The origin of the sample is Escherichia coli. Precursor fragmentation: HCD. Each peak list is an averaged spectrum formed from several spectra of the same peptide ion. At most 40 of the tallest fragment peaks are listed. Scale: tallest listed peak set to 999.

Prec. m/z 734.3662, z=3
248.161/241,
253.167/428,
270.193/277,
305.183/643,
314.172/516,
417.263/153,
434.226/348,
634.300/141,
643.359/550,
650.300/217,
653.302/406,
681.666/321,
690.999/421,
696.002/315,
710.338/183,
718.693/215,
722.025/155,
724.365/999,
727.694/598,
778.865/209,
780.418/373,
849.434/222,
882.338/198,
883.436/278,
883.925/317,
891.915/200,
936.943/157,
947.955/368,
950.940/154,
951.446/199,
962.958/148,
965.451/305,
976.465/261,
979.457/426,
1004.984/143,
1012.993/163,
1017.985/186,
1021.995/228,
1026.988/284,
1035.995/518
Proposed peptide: IRFPEHCGIGIKPCSEEGTK 90%
Mods: none
Molecular formula: C95H153N27O29S2
Order not fixed by the main ion series: I1-R2, P4-E5, C7-C14, S15-E16, T19-K20
Peak annotations:
| m/z | ion |
|---|---|
| 248.161 | y2 |
| 253.167 | b2-NH3 |
| 270.193 | b2 |
| 305.183 | y3 |
| 417.263 | b3 |
| 434.226 | y4 |
| 643.359 | b5 |
| 650.300 | y6 |
| 780.418 | b6 |
| 883.925 | y17-H2O++ |
| 1035.995 | y19-NH3++ |